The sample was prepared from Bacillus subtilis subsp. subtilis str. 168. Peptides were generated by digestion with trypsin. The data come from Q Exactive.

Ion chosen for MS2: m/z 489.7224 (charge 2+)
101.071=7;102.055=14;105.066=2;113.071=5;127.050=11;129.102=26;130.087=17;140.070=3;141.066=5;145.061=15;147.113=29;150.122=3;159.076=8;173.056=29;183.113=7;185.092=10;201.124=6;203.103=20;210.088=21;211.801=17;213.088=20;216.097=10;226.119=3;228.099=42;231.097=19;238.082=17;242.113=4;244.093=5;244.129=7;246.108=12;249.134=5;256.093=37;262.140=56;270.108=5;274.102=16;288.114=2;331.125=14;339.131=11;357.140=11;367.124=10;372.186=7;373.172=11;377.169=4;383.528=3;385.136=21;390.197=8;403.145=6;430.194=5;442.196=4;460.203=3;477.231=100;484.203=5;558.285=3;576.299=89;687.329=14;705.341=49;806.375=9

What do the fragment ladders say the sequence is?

For the precursor at m/z 489.7224 in charge state 2+, the neutral mass is 977.430 Da.

Series: y; read from: C-terminus; start: water plus a proton (19.018):
y1 147.113: +128.095 = K
y2 262.140: +115.027 = D
y3 390.197: +128.057 = Q
y4 477.231: +87.034 = S
y5 576.299: +99.068 = V
y6 705.341: +129.042 = E
Intact peptide (MH+) less the final y ion: 273.10 = a gap that could be S + W

b ladder from the N-terminus, baseline proton = 1.007:
b2 173.056: +172.049 = a gap that could be D + G
b3 274.102: +101.046 = T
b4 403.145: +129.043 = E

Combined: <gap 172.049>TEVSQDK. These steps give only the mass of each gap.

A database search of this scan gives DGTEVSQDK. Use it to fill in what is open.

172.049 Da is DG, whose residues add up to 172.048.
The whole peptide comes to 977.430 Da, against 977.430 measured.

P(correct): 0.99
Peak identities: 101.071 immonium Q, 102.055 immonium E, 129.102 y1-18, 130.087 y1-17, 141.066 int GT-18, 145.061 a2, 147.113 y1, 159.076 int GT, 173.056 b2, 203.103 int TE-28, 213.088 int TE-18, 216.097 int SQ, 231.097 int TE, 244.093 int QD, 244.129 y2-18, 246.108 a3, 256.093 b3-18, 262.140 y2, 274.102 b3, 331.125 int SQD, 372.186 y3-18, 373.172 y3-17, 385.136 b4-18, 390.197 y3, 403.145 b4, 430.194 int VSQD, 460.203 y4-17, 477.231 y4, 484.203 b5-18, 558.285 y5-18, 576.299 y5, 687.329 y6-18, 705.341 y6